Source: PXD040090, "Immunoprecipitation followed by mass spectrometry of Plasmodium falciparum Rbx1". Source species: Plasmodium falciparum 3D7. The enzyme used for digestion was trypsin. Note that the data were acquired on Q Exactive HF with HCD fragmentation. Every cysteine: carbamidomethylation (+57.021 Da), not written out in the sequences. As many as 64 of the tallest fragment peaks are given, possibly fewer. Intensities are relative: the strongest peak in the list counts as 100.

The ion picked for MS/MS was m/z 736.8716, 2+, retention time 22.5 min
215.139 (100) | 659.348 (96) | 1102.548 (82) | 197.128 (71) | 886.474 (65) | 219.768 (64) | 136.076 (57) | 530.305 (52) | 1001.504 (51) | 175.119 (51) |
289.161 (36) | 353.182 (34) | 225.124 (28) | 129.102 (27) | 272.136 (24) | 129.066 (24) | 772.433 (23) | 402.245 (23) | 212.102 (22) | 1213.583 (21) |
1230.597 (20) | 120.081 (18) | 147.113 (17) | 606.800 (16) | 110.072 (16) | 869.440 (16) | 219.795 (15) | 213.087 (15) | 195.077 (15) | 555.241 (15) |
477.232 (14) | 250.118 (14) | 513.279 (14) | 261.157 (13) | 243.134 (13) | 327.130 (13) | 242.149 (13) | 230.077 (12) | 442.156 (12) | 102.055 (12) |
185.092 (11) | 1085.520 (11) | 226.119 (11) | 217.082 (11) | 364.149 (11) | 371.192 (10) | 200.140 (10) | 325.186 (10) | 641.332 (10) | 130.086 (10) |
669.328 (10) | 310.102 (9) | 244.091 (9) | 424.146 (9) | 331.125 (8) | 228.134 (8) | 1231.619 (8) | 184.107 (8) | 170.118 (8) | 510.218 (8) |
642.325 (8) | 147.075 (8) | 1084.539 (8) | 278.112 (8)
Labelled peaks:
ion	m/z
a1	102.055
y1	175.119
int. NI-CO	200.140
a2	215.139
int. TD	217.082
b2-H2O	225.124
int. NI	228.134
int. DN	230.077
int. IQ	242.149
b2	243.134
y2-NH3	272.136
y2	289.161
int. TDN	331.125
b3-H2O	353.182
b3	371.192
y3	402.245
y4-NH3	513.279
y4	530.305
y10-H2O(2+)	606.800
y5-H2O	641.332
y5-NH3	642.325
y5	659.348
y6	772.433
y7-NH3	869.440
y7	886.474
y8	1001.504
y9-H2O	1084.539
y9-NH3	1085.520
y9	1102.548
y10-NH3	1213.583
y10	1230.597
Ranked matches: {"EIQTDNIEQINR": "secure"}
Precursor error: +1.3 ppm; Cleavages seen: 10 of 11; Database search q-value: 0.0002; Source protein: Histone-arginine methyltransferase CARM1, putative (PF3D7_0811500, A0A5K1K956)